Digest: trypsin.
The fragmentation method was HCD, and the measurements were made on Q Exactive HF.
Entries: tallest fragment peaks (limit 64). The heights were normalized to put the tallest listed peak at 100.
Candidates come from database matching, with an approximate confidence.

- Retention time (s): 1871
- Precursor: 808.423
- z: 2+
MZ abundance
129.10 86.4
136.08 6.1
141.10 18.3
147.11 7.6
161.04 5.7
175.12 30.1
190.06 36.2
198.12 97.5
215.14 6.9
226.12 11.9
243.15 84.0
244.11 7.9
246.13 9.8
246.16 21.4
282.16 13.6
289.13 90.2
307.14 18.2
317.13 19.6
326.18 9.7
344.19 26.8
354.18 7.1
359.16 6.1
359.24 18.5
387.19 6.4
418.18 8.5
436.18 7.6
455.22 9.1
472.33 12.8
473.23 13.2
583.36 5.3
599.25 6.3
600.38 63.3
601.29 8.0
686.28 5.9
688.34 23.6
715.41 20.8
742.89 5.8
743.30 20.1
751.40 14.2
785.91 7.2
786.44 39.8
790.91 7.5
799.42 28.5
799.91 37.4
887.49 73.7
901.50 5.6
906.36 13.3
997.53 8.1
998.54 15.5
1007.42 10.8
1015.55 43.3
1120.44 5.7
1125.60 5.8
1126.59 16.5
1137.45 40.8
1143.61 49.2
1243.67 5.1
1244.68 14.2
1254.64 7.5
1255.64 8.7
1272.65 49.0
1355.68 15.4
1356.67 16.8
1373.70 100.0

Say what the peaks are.
y12 = 1373.70 | b2 = 243.15 | y8 = 887.49 | y5 = 600.38 | y10 = 1143.61 | y11 = 1272.65 | y9 = 1015.55 | y7 = 786.44 | parent-NH3^2 = 799.91 | y1 = 175.12 | parent-H2O^2 = 799.42 | b3 = 344.19 | y2 = 246.16 | y6 = 715.41 | y3 = 359.24 | y12-NH3 = 1356.67 | y10-NH3 = 1126.59 | y9-NH3 = 998.54 | y12-H2O = 1355.68 | y13^2 = 751.40 | b4 = 473.23 | y4 = 472.33 | b2-NH3 = 226.12 | b3-H2O = 326.18 | b4-H2O = 455.22 | y11-NH3 = 1255.64 | y9-H2O = 997.53 | b5 = 601.29 | y11-H2O = 1254.64 | internal-TEQ = 359.16 | y10-H2O = 1125.60 | y13-NH3^2 = 742.89 | y5-NH3 = 583.36

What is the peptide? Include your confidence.
[+57.0215]-GKTEQQTADQLLAR, highly likely, 90%